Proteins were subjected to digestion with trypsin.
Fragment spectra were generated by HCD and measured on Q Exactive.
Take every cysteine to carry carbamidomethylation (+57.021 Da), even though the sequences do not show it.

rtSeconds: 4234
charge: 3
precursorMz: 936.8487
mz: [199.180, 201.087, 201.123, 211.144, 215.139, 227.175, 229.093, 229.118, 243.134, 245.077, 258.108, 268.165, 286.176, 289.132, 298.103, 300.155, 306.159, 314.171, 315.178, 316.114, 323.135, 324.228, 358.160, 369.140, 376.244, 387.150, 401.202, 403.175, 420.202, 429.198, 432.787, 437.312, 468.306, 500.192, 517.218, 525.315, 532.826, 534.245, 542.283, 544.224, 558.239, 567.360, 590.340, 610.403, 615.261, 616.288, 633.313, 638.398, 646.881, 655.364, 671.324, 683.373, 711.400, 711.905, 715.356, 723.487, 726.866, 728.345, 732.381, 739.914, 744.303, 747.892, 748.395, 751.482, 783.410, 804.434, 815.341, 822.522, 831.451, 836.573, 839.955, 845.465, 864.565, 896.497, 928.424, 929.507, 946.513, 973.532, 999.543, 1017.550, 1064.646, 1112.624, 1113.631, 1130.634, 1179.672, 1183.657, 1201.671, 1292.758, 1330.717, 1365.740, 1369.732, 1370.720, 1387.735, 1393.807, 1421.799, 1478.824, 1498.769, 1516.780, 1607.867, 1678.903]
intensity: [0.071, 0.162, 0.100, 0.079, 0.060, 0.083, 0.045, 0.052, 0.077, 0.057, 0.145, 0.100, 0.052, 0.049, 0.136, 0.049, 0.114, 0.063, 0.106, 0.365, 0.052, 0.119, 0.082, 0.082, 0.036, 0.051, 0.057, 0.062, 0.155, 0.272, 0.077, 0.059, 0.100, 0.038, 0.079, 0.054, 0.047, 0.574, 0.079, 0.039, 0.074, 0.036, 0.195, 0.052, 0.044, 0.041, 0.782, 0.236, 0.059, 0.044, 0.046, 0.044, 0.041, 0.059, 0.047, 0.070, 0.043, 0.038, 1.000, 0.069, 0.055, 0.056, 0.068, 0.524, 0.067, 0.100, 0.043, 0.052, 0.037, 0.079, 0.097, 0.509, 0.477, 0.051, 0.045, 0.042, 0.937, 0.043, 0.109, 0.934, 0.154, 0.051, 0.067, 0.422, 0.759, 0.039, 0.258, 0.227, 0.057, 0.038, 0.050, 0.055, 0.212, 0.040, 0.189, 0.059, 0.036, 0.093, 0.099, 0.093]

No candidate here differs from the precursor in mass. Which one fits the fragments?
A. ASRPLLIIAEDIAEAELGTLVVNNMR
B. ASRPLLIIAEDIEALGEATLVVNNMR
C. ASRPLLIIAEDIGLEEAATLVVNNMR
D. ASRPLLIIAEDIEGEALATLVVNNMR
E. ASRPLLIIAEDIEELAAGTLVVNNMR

D, ASRPLLIIAEDIEGEALATLVVNNMR. The counts of b and y ions that match are 22 for A, 27 for B, 24 for C, 36 for D and 25 for E.

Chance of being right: 0.99
Identified fragments: 732.381 y6; 946.513 y8; 1017.550 y9; 633.313 y5; 1179.672 b11; 534.245 y4; 751.482 b7; 845.465 y7; 864.565 b8; 1130.634 y10; 316.114 AED internal; 429.198 IAED internal; 1201.671 y11; 638.398 b6; 1292.758 b12; 1387.735 y13; 590.340 b11++; 1421.799 b13; 201.087 AE internal; 420.202 y3; 1064.646 b10; 258.108 GEA internal; 298.103 AED-H2O internal; 324.228 PLL internal; 306.159 y2; 999.543 y9-H2O; 315.178 b3; 804.434 b15++; 201.123 DI-CO internal; 268.165 LAT-H2O internal; 468.306 b9++; 1607.867 b15; 839.955 b16++; 1678.903 b16; 1516.780 y14; 227.175 LL internal; 358.160 EDI internal; 517.218 y4-NH3; 836.573 a8; 211.144 PL internal; 432.787 b8++; 243.134 IE internal; 199.180 LL-CO internal; 723.487 a7; 739.914 b14++; 1113.631 y10-H2O M+1; 314.171 IAE internal; 403.175 y3-NH3; 215.139 TL internal; 646.881 b12++; 437.312 PLLI internal; 711.905 b13++ M+1; 1478.824 b14; 1330.717 y12; 245.077 ED internal; 1370.720 y13-NH3; 525.315 b5; 229.118 DI internal; 286.176 LAT internal; 610.403 a6; 1112.624 y10-H2O; 896.497 b17++; 387.150 EGEA internal; 1369.732 y13-H2O; 289.132 y2-NH3; 300.155 IEG internal; 532.826 b10++; 715.356 y6-NH3; 229.093 NN internal; 973.532 b19-H2O++; 711.400 b13++; 616.288 y5-NH3; 1393.807 a13; 1183.657 y11-H2O; 376.244 b7++; 1498.769 y14-H2O